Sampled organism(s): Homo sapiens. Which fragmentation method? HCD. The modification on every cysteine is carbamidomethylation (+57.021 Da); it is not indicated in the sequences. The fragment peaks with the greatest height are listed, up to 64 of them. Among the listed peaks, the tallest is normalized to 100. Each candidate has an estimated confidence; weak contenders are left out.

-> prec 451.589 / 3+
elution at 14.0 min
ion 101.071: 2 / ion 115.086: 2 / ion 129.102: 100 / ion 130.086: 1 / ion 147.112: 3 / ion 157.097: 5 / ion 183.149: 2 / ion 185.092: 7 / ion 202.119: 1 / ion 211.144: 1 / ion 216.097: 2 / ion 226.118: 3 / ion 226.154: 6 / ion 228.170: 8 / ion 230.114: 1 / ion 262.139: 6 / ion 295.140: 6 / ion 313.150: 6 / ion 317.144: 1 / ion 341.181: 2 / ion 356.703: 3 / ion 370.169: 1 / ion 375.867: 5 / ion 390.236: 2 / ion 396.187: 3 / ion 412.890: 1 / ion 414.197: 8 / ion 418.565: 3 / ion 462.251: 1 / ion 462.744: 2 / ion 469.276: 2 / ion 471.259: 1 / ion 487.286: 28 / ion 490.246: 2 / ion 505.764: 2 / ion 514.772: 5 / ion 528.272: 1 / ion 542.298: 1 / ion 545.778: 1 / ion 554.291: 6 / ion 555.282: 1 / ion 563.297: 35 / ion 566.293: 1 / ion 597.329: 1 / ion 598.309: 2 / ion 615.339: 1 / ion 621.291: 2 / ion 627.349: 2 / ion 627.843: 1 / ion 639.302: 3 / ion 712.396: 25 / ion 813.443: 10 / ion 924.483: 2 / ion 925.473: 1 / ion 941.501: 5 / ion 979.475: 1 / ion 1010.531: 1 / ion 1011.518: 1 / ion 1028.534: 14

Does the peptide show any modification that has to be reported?
The answer is no.

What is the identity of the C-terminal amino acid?
Lysine, K.

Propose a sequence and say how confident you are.
VKPSQTPQPKDK [99%]

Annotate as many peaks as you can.
129.10 y1-H2O; 563.30 y10^2; 487.29 y4; 712.40 y6; 1028.53 y9; 813.44 y7; 414.20 int PSQT; 228.17 b2; 185.09 int PS; 554.29 y10-H2O^2; 313.15 int PSQ; 262.14 y2; 295.14 int PSQ-H2O; 226.15 int KP; 941.50 y8; 157.10 int PS-CO; 514.77 y9^2; 375.87 y10^3; 418.57 y11^3; 356.70 y6^2; 226.12 int PQ; 147.11 y1; 216.10 int SQ; 924.48 y8-NH3; 469.28 y4-H2O; 390.24 y3; 627.35 y11^2; 505.76 y9-H2O^2; 462.74 y8-NH3^2; 101.07 immonium Q; 341.18 int PKD; 566.29 int PQPKD; 130.09 y1-NH3; 317.14 int SQT; 462.25 y8-H2O^2; 1010.53 y9-H2O; 202.12 int QT-CO; 471.26 y8^2; 211.14 b2-NH3; 230.11 int QT; 615.34 y5; 597.33 y5-H2O